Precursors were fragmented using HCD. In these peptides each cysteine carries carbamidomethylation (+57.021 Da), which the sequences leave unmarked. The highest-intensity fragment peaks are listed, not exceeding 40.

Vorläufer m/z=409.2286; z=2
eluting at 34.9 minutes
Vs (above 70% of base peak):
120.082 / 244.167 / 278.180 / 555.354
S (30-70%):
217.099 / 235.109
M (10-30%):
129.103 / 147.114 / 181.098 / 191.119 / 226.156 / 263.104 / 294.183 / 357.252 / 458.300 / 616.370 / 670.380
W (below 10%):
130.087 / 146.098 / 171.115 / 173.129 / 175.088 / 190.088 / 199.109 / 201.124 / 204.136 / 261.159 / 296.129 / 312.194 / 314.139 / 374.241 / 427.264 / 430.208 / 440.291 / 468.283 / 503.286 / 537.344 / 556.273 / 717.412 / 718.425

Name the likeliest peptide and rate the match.
FDPTLPK
Conf.: 99%

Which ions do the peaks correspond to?
m/z 120.08: immonium F
m/z 129.10: y1-H2O
m/z 130.09: y1-NH3
m/z 147.11: y1
m/z 171.12: int. PT-CO
m/z 181.10: int. PT-H2O
m/z 199.11: int. PT
m/z 226.16: y2-H2O
m/z 235.11: a2
m/z 244.17: y2
m/z 263.10: b2
m/z 278.18: y5 2+
m/z 294.18: int. PTL-H2O
m/z 296.13: int. DPT-H2O
m/z 312.19: int. PTL
m/z 314.14: int. DPT
m/z 357.25: y3
m/z 440.29: y4-H2O
m/z 458.30: y4
m/z 537.34: y5-H2O
m/z 555.35: y5
m/z 670.38: y6